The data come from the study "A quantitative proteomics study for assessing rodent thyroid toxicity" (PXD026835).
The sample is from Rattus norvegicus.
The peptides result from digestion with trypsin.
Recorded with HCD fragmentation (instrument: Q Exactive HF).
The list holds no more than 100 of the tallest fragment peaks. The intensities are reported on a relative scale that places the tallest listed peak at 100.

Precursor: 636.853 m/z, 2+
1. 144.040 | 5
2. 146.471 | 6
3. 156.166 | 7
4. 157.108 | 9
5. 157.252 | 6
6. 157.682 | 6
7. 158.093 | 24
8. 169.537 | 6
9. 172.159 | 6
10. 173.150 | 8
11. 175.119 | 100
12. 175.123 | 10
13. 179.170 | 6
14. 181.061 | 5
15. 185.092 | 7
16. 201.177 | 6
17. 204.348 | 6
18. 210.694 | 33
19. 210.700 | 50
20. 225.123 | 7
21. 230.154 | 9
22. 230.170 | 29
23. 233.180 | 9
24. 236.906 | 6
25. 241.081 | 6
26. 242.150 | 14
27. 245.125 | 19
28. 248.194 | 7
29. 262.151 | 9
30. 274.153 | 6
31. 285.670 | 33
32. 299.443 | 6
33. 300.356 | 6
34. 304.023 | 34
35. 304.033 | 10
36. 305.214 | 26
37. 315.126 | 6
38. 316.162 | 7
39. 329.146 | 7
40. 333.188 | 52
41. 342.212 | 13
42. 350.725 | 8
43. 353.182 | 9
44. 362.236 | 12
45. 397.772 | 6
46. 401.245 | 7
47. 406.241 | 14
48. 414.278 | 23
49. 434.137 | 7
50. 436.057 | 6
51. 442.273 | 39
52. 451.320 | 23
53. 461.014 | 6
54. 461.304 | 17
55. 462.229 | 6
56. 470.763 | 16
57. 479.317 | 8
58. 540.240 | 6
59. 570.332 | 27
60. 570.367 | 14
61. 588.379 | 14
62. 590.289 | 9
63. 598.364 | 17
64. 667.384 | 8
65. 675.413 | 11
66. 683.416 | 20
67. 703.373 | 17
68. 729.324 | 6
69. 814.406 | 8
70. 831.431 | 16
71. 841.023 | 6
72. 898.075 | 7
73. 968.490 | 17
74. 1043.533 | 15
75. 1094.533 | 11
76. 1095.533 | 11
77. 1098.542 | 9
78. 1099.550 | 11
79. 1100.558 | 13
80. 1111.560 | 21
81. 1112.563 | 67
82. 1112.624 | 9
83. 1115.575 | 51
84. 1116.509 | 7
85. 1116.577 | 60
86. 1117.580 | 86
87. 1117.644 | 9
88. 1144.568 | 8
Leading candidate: (tmtpro)-HQLQEASR (0.99)
Molecular formula: C47[13C]7H90N16[15N]2O17 | Explained intensity: 31% | Organism: Rattus norvegicus | Residues the ladder does not order: none
Explained peaks: y1 = 175.119, y2 = 262.151, y3 = 333.188, y4 = 462.229, y5 = 590.289, y6 = 703.373, y7 = 831.431, b1 = 442.273, b2 = 570.332, b3 = 683.416, b4++ = 406.241, b5++ = 470.763, y1-H2O = 157.108, y1-NH3 = 158.093, y2-NH3 = 245.125, y3-NH3 = 316.162, y7-NH3 = 814.406, a1 = 414.278, internal QEA = 329.146, tag ion = 305.214